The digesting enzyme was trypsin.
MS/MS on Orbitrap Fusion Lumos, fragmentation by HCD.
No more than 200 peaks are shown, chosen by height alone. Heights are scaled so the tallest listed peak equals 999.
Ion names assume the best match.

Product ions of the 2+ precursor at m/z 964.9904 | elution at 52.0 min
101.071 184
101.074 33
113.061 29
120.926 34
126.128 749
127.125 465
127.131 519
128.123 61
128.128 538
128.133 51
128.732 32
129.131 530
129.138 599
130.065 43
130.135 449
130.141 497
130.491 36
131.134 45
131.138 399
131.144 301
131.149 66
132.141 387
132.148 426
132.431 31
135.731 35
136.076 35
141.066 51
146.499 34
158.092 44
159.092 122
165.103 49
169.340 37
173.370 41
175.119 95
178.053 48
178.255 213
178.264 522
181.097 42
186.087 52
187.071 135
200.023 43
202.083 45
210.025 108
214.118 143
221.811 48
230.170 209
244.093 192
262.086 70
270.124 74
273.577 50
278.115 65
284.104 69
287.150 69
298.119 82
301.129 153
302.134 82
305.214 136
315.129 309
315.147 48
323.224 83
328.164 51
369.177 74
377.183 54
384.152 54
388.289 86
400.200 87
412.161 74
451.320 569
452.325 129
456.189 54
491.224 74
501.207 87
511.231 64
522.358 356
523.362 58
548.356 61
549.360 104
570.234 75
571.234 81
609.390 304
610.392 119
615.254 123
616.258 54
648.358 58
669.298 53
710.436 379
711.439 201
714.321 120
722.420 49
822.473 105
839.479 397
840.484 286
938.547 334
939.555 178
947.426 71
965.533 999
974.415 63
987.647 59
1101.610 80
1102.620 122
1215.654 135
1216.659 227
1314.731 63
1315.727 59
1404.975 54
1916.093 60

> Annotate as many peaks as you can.
451.32,y1+
522.36,y2+
609.39,y3+
710.44,y4+
839.48,y5+
938.55,y6+
1101.61,y7+
1215.65,y8+
1314.73,y9+
187.07,b2+
315.13,b3+
501.21,b4+
615.25,b5+
714.32,b6+
214.12,int(NV)
244.09,int(DQ)
278.12,int(NY)
287.15,int(QW-CO)
301.13,int(WN)
315.15,int(QW)
328.16,int(NVN)
377.18,int(VNY)
400.20,int(WNV)
491.22,int(NVNY)
101.07,immonium Q
136.08,immonium Y
159.09,immonium W
305.21,intact tag
126.13,tag reporter
127.13,tag reporter
127.13,tag reporter
128.12,tag reporter
128.13,tag reporter
128.13,tag reporter
129.13,tag reporter
129.14,tag reporter
130.14,tag reporter
130.14,tag reporter
131.13,tag reporter
131.14,tag reporter
131.14,tag reporter
131.15,tag reporter
132.14,tag reporter
132.15,tag reporter
452.33,y1+ 13C
523.36,y2+ 13C
610.39,y3+ 13C
616.26,b5+ 13C
711.44,y4+ 13C
840.48,y5+ 13C
939.56,y6+ 13C
1315.73,y9+ 13C

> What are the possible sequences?
ADQWNVNYVETSAK(tmtpro)
Chance of being right: 0.99

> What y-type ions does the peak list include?
y1, y2, y3, y4, y5, y6, y7, y8 and y9.

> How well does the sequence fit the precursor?
The calculated m/z comes out at 964.9873, for an error of +3.2 ppm.